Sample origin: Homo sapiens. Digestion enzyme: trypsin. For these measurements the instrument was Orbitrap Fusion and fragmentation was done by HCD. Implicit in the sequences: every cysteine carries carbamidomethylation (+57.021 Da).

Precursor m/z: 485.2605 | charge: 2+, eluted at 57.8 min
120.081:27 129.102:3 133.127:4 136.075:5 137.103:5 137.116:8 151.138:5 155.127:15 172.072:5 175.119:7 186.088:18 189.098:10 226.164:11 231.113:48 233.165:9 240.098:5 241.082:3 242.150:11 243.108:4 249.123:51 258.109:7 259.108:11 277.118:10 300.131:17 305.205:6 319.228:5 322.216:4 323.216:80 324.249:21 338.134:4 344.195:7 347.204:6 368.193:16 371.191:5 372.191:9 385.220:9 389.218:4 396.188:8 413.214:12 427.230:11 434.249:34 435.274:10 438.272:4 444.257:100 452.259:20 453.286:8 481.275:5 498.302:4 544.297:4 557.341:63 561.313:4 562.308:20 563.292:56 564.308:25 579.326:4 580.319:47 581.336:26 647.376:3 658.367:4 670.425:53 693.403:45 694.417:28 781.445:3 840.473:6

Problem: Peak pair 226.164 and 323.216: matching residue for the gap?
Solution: The difference is 97.052, which corresponds to proline (P), residue mass 97.053.

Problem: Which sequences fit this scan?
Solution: EFIQEPAK(+8.01)
Chance of being right: 0.99

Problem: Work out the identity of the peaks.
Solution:
ion	m/z
Imm-F	120.081
y1-H2O	137.116
y1	155.127
y2	226.164
int. QE-H2O	240.098
int. IQ	242.150
a2	249.123
int. QE	258.109
b2-H2O	259.108
b2	277.118
y3-H2O	305.205
y3	323.216
y6++	347.204
int. IQE	371.191
b3-H2O	372.191
int. FIQ	389.218
y4-H2O	434.249
y4	452.259
y5-H2O	562.308
y5-NH3	563.292
y5	580.319
y6	693.403
y7	840.473

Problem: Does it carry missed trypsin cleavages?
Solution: No site was missed.